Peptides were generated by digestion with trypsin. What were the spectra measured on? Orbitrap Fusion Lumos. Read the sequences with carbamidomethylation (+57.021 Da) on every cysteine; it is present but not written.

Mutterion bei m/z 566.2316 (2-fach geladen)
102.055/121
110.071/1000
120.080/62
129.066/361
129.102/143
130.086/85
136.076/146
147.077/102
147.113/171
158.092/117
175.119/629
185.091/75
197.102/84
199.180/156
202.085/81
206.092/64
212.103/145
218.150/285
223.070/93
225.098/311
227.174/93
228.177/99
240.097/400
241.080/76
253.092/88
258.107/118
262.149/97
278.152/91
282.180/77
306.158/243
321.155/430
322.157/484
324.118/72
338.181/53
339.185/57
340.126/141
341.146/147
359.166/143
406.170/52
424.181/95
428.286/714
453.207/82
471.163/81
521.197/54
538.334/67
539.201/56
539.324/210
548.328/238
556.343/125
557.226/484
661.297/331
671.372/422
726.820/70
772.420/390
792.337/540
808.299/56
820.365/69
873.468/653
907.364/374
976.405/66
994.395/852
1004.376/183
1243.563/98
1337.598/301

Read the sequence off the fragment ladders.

The precursor at m/z 566.2316, charge 2+, has a neutral mass of 1130.449 Da.

y series, C-terminal end first, starting from the mass of water plus a proton (19.018):
y1 175.119: +156.101 = R
y2 306.158: +131.039 = M
y(n) 661.297: +355.139 = unidentified residues
y(n) 792.337: +131.040 = M
y(n) 907.364: +115.027 = D
y(n) 994.395: +87.031 = S
Spacing between the final y ion and MH+: 137.06 = H

The b series is read from the N-terminus and starts from a proton (1.007):
b2 225.098: +224.091 = a gap that could be H + S
b3 340.126: +115.028 = D
b4 471.163: +131.037 = M

These steps get as far as HSDM(355.139 Da)MR, leaving the gaps open.

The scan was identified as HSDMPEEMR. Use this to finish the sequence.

355.139 Da is PEE, whose residues add up to 355.138.
The peptide's calculated mass is 1130.448 Da.

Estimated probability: 0.99
Fragment ions: 110.071 is Imm-H, 994.395 is y8, 175.119 is y1, 792.337 is y6, 557.226 is precursor-H2O++, 907.364 is y7, 661.297 is y5, 225.098 is b2, 306.158 is y2, 340.126 is b3, 102.055 is Imm-E, 158.092 is y1-NH3, 197.102 is a2, 471.163 is b4, 808.299 is b7-H2O